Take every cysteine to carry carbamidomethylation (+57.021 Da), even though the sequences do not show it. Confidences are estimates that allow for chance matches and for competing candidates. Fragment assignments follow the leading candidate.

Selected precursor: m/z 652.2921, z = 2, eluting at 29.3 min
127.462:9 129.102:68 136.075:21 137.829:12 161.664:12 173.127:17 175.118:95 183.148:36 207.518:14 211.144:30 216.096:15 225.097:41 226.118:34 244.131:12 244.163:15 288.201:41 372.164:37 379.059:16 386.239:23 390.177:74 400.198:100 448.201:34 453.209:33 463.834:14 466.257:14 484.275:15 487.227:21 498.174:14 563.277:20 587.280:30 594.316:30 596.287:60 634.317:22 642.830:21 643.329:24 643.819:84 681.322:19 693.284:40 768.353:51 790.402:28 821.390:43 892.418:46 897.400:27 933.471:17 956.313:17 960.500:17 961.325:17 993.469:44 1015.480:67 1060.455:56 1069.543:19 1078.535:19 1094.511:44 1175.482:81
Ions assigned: 136.08 is imm(Y), 175.12 is y1, 226.12 is b2-H2O, 244.13 is b2, 453.21 is y3, 681.32 is y5, 768.35 is y6, 897.40 is y7, 1060.46 is y8, 1175.48 is y9
Best candidate: KDYESLDYDR [0.99]
Modified residues: none
Formula: C56H82N14O22
Precursor error: -2.4 ppm
Bond coverage: 7 of 9
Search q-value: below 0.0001
Source protein: H(+)/Cl(-) exchange transporter 6 (CLCN6, P51797)
Protein's organism: Homo sapiens
Precursor neutral mass: 1302.570 Da
Residues whose order the peaks leave open: L6-D7, Y8-D9

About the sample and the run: Sample: Homo sapiens. Experimental condition: material: retinal pigment epithelium, organelle-enriched fraction; clinical group: early AMD (Minnesota Grading System stage 2). The protease here was trypsin. Source instrument: Orbitrap Fusion Lumos.